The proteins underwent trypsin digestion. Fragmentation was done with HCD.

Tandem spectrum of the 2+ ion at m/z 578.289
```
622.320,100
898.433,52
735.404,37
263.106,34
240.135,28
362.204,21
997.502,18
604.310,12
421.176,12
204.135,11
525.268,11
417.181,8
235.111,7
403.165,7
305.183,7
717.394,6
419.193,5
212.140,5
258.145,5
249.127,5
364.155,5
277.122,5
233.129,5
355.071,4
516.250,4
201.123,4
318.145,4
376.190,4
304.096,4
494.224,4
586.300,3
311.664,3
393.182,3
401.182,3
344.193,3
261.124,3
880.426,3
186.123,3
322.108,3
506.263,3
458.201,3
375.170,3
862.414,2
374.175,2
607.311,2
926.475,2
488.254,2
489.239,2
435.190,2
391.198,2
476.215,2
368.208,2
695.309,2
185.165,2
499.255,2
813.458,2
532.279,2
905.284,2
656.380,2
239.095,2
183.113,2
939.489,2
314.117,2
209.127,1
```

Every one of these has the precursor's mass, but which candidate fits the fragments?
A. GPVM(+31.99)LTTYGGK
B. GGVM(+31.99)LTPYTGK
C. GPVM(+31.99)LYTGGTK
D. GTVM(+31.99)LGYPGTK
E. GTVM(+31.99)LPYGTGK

Result: E, GTVM(+31.99)LPYGTGK.

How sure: 0.90
Ions assigned:
| m/z | ion |
|---|---|
| 183.113 | int TV-H2O |
| 186.123 | y2-H2O+ |
| 201.123 | int TV |
| 204.135 | y2+ |
| 233.129 | int PY-CO |
| 235.111 | int VM(+31.99)-CO |
| 240.135 | b3-H2O+ |
| 249.127 | int M(+31.99)L-CO |
| 258.145 | b3+ |
| 261.124 | int PY |
| 263.106 | int VM(+31.99) |
| 277.122 | int M(+31.99)L |
| 305.183 | y3+ |
| 311.664 | y6++ |
| 318.145 | int PYG |
| 344.193 | y4-H2O+ |
| 362.204 | y4+ |
| 364.155 | int TVM(+31.99) |
| 368.208 | y7++ |
| 374.175 | int M(+31.99)LP |
| 376.190 | int VM(+31.99)L |
| 393.182 | a4+ |
| 403.165 | b4-H2O+ |
| 419.193 | int PYGT |
| 421.176 | b4+ |
| 476.215 | int PYGTG |
| 499.255 | y9++ |
| 516.250 | b5-H2O+ |
| 525.268 | y5+ |
| 604.310 | y6-H2O+ |
| 622.320 | y6+ |
| 717.394 | y7-H2O+ |
| 735.404 | y7+ |
| 880.426 | y8-H2O+ |
| 898.433 | y8+ |
| 997.502 | y9+ |